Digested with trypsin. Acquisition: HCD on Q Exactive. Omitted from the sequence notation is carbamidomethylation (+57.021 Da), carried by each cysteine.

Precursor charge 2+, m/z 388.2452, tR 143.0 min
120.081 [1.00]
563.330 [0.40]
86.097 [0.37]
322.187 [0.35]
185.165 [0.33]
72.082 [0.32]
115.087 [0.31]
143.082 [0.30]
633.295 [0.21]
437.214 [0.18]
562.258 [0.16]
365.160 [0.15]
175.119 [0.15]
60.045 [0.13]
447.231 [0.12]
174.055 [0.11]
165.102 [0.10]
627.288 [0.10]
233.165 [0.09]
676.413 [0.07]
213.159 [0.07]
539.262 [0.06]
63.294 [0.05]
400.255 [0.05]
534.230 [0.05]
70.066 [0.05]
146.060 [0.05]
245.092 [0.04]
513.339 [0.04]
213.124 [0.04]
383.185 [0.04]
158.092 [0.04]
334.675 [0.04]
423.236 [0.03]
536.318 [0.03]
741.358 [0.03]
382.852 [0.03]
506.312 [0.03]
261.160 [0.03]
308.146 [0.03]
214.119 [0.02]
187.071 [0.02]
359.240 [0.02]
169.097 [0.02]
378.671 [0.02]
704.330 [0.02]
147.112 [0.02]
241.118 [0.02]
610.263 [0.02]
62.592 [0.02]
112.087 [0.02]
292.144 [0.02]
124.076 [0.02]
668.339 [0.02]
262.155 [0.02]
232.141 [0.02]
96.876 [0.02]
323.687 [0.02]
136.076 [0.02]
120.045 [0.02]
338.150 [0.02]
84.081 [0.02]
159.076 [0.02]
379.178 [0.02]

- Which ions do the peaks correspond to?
  y1+ = 175.119; y3+ = 359.240; y4+ = 506.312; y5+ = 563.330; y6+ = 676.413; b2+ = 213.159; y1-NH3+ = 158.092; a2+ = 185.165; immonium V = 72.082; immonium L/I = 86.097; immonium R-NH3 = 112.087; immonium F = 120.081

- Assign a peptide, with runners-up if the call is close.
  #1 VLGFALR, fairly confident

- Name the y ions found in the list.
  y1, y3, y4, y5 and y6.